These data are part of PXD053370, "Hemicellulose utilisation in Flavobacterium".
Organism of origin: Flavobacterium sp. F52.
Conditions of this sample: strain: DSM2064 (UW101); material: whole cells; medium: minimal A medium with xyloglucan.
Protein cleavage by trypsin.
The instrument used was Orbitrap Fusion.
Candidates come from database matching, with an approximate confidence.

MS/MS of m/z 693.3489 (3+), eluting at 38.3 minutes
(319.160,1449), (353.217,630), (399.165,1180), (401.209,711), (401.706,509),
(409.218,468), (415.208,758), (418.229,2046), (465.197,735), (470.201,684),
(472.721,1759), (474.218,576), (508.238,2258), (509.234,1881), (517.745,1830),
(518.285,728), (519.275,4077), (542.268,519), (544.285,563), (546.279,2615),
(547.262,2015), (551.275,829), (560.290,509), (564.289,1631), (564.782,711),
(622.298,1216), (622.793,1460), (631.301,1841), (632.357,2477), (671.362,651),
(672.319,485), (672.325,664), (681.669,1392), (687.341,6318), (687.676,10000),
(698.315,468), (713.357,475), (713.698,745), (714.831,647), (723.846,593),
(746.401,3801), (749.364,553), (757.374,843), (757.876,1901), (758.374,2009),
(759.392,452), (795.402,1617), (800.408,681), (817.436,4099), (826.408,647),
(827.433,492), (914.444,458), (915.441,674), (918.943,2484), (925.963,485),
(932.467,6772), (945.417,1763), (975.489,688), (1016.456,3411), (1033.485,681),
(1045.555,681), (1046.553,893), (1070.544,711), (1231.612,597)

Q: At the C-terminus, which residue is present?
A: K, lysine.

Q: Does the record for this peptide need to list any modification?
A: No, none.

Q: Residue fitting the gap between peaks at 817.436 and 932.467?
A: Gap of 115.031 observed, consistent with residue mass 115.027 for aspartate (D).

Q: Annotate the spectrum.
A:
319.16  y3
418.23  y4
519.28  y5
632.36  y6
746.40  y7
817.44  y8
409.22  y8 2+
932.47  y9
1045.56  y10
1231.61  y12
757.88  y14 2+
826.41  y15 2+
918.94  y17 2+
975.49  y18 2+
564.29  b5
1033.49  b9
631.30  b11 2+
723.85  b13 2+
401.21  y4-NH3
800.41  y8-NH3
914.44  y9-H2O
915.44  y9-NH3
749.36  y14-NH3 2+
546.28  b5-H2O
547.26  b5-NH3
415.21  b7-H2O 2+
945.42  b8-NH3
472.72  b8-H2O 2+
1016.46  b9-NH3
508.24  b9-H2O 2+
564.78  b10-H2O 2+
622.30  b11-H2O 2+
622.79  b11-NH3 2+
714.83  b13-H2O 2+
687.34  p-H2O 3+
687.68  p-NH3 3+
399.17  int PWD
470.20  int PWDA
698.32  int PWDALD
758.37  y14 2+ iso1
1046.55  y10 iso1

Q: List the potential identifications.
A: QLNAHPWDALDANLTVGDK (confidence 0.99)

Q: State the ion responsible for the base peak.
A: m/z 687.676: p-NH3 3+, the whole peptide after loss of ammonia.